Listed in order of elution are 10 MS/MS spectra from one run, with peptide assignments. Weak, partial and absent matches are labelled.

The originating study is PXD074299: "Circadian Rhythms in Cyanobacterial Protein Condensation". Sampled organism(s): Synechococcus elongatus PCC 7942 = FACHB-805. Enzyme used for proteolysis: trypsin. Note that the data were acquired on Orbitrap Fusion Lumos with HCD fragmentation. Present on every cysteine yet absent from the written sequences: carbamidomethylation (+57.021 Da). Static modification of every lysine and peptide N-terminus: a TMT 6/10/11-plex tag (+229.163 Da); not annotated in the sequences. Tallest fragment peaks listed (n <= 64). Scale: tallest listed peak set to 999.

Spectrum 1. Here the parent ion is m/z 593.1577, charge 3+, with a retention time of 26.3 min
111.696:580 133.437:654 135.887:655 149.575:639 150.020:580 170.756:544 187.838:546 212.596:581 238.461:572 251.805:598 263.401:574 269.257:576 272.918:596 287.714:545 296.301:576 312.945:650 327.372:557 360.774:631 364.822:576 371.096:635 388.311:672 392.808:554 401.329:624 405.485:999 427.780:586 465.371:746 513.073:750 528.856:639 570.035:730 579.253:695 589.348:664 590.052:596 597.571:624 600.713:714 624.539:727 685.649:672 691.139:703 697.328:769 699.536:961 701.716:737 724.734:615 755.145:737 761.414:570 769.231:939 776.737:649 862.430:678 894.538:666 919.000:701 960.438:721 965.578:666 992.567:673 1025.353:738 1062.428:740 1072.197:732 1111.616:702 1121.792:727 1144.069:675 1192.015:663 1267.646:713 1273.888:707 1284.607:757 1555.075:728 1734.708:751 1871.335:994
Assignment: not identified

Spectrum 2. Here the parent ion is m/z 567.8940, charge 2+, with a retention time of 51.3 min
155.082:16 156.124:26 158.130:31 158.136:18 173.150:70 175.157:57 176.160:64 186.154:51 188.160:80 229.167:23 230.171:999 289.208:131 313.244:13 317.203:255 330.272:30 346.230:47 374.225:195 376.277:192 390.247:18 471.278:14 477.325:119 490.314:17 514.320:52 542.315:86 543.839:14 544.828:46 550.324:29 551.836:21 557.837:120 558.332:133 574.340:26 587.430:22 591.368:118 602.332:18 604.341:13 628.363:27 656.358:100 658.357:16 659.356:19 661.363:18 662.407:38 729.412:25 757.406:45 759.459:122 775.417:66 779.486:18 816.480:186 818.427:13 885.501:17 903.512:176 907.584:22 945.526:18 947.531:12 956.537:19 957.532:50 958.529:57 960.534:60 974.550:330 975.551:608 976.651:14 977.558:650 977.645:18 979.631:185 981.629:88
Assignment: not identified

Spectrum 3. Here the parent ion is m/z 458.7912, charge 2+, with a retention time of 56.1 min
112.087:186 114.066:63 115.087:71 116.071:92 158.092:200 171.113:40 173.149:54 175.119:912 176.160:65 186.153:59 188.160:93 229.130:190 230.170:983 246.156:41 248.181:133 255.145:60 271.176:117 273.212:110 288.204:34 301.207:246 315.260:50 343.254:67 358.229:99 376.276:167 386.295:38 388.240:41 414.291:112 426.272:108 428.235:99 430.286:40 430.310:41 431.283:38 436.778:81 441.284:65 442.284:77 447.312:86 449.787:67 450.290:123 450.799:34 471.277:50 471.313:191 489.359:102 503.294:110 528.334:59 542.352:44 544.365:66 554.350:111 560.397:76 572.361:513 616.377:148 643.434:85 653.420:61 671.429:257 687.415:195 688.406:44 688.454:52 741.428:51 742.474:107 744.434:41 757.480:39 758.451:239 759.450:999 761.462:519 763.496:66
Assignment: ALGTVAR
Confidence: 0.95
Monoisotopic mass: 915.5705 Da; Precursor error: -2.8 ppm; Bond coverage: 6 of 6
Fragment matches: 112.09 = immonium R-NH3 | 158.09 = y(1)-NH3 | 175.12 = y(1) | 229.13 = y(2)-NH3 | 230.17 = cleaved tag | 246.16 = y(2) | 273.21 = a(1) | 301.21 = b(1) | 386.30 = a(2) | 414.29 = b(2) | 449.79 = prec-H2O++ | 471.31 = b(3) | 503.29 = y(5) | 544.37 = a(4) | 554.35 = b(4)-H2O | 572.36 = b(4) | 616.38 = y(6) | 643.43 = a(5) | 653.42 = b(5)-H2O | 671.43 = b(5)

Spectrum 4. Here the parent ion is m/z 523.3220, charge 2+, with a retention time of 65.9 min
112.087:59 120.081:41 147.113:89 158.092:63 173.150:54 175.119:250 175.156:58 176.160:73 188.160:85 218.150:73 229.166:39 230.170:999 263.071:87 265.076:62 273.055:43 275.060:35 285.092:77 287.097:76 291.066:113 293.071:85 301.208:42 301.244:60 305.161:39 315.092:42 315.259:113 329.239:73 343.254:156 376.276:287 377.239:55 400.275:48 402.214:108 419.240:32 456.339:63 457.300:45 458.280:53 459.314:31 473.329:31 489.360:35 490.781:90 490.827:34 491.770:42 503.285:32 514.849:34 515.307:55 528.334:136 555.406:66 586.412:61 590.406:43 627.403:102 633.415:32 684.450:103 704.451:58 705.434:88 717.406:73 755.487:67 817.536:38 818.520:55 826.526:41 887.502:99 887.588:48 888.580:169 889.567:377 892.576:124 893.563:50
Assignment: no reliable match

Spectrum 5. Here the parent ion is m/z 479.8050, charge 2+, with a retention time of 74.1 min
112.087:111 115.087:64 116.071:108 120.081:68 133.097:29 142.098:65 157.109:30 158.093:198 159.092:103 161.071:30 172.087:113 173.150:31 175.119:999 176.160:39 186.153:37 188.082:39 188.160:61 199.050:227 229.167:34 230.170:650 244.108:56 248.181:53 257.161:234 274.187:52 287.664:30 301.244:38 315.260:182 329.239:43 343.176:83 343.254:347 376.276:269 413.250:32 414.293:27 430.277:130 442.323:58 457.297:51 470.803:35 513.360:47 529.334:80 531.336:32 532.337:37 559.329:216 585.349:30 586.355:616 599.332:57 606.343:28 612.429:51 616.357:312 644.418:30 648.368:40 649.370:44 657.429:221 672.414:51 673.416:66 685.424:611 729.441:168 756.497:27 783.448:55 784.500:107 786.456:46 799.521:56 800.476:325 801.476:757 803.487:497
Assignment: no peptide assigned

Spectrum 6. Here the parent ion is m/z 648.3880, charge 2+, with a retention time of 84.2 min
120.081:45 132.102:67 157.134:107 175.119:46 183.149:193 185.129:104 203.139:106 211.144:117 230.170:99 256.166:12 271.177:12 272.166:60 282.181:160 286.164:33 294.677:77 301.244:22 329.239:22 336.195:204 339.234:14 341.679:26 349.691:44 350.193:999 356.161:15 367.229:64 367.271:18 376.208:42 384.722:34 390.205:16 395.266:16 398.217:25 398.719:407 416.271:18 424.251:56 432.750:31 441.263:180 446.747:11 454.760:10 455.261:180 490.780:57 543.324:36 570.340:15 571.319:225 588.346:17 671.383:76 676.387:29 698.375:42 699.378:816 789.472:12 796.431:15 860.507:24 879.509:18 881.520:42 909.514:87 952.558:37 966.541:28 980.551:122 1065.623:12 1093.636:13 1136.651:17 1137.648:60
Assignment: HGFQPLALAI
Confidence: 0.98
Monoisotopic mass: 1294.7600 Da; Precursor error: +1.1 ppm; Bond coverage: 9 of 9
Fragment matches: 120.08 = immonium F | 132.10 = y(1) | 183.15 = int(PL-CO) | 185.13 = y(2)-H2O | 203.14 = y(2) | 211.14 = int(PL) | 230.17 = cleaved tag | 256.17 = int(ALA) | 282.18 = int(PLA) | 339.23 = a(1) | 367.23 = b(1) | 390.21 = b(5)-NH3++ | 395.27 = int(PLAL) | 398.72 = b(5)++ | 424.25 = b(2) | 446.75 = b(6)-NH3++ | 455.26 = b(6)++ | 490.78 = b(7)++ | 543.32 = a(3) | 571.32 = b(3) | 671.38 = a(4) | 699.38 = b(4) | 796.43 = b(5) | 881.52 = a(6) | 909.51 = b(6) | 952.56 = a(7) | 980.55 = b(7) | 1093.64 = b(8)

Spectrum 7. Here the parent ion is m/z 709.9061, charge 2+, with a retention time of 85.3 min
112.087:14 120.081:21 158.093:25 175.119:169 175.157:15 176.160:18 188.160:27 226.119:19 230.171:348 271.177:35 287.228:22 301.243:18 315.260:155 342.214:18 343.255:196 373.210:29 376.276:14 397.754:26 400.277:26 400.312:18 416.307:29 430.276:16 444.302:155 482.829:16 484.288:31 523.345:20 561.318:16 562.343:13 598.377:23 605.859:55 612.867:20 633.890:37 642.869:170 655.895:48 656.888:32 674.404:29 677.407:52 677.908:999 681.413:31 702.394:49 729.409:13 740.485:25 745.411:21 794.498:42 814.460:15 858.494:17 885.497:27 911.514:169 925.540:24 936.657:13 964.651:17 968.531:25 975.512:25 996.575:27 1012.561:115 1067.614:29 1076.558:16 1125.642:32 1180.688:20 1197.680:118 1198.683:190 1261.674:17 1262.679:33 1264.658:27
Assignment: ITPGM(ox)LMAALR
Confidence: 0.98
Monoisotopic mass: 1417.7988 Da; Precursor error: -0.8 ppm; Bond coverage: 7 of 10
Fragment matches: 112.09 = immonium R-NH3 | 158.09 = y(1)-NH3 | 175.12 = y(1) | 230.17 = cleaved tag | 271.18 = y(2)-NH3 | 315.26 = a(1) | 342.21 = y(3)-NH3 | 343.26 = b(1) | 416.31 = a(2) | 430.28 = y(4) | 444.30 = b(2) | 523.35 = b(3)-H2O | 561.32 = y(5) | 598.38 = b(4) | 674.40 = y(6) | 677.91 = prec-CH4SO++ | 681.41 = b(5)-CH4SO | 745.41 = b(5) | 794.50 = b(6)-CH4SO | 814.46 = y(8)-CH4SO | 858.49 = b(6) | 911.51 = y(9)-CH4SO | 925.54 = b(7)-CH4SO | 975.51 = y(9) | 996.58 = b(8)-CH4SO | 1012.56 = y(10)-CH4SO | 1067.61 = b(9)-CH4SO | 1076.56 = y(10) | 1180.69 = b(10)-CH4SO

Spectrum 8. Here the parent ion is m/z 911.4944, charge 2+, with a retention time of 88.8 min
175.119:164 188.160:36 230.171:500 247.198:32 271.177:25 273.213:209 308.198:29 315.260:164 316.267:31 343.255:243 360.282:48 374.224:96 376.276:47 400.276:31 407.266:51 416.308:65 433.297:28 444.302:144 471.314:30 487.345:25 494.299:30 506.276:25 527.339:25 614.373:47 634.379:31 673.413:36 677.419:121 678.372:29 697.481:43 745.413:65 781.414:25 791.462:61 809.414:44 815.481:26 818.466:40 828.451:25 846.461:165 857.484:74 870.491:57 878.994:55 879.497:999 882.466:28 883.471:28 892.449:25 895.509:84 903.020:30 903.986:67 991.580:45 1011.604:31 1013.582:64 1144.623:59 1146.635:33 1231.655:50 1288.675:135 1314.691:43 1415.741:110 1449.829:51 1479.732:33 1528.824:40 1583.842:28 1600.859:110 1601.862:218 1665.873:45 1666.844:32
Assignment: LTM(ox)SMTPPLVSMLR
Confidence: 0.99
Monoisotopic mass: 1820.9765 Da; Precursor error: -1.2 ppm; Bond coverage: 8 of 13
Fragment matches: 175.12 = y(1) | 230.17 = cleaved tag | 271.18 = y(2)-NH3 | 308.20 = int(PPL) | 315.26 = a(1) | 316.27 = a(1) 13C | 343.26 = b(1) | 407.27 = int(PPLV) | 416.31 = a(2) | 444.30 = b(2) | 494.30 = int(PPLVS) | 506.28 = y(4) | 527.34 = b(3)-CH4SO | 614.37 = b(4)-CH4SO | 678.37 = b(4) | 745.41 = b(5)-CH4SO | 781.41 = a(5) | 809.41 = b(5) | 815.48 = y(7) | 846.46 = b(6)-CH4SO | 879.50 = prec-CH4SO++ | 892.45 = b(6)-H2O | 895.51 = y(8)-NH3 | 1013.58 = y(9) | 1144.62 = y(10) | 1231.66 = y(11) | 1314.69 = y(12)-CH4SO | 1415.74 = y(13)-CH4SO | 1479.73 = y(13)

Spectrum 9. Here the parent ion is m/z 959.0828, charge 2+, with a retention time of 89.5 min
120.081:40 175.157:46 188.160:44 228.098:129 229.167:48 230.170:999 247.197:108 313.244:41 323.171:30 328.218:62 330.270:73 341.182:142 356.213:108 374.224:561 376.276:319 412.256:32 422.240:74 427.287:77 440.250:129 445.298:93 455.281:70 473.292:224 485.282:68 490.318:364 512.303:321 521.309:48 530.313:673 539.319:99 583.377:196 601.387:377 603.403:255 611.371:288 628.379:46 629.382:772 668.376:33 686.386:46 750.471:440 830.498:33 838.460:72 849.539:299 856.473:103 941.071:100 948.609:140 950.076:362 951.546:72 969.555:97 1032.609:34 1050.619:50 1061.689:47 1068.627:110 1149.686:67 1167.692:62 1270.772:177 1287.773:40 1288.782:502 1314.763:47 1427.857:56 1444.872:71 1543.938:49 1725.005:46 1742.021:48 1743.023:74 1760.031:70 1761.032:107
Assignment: no reliable match

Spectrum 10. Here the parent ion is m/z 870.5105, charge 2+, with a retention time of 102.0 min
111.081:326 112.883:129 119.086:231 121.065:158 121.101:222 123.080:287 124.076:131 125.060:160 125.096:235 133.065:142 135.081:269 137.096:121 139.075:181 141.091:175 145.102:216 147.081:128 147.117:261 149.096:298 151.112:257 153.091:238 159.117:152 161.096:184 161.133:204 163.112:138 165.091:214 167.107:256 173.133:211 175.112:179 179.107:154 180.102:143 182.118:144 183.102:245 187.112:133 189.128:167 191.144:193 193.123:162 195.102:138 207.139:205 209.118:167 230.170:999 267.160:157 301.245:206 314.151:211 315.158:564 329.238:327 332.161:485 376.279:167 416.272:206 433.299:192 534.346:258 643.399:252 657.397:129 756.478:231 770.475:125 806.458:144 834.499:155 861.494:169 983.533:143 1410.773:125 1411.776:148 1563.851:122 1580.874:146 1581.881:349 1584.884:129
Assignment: not identified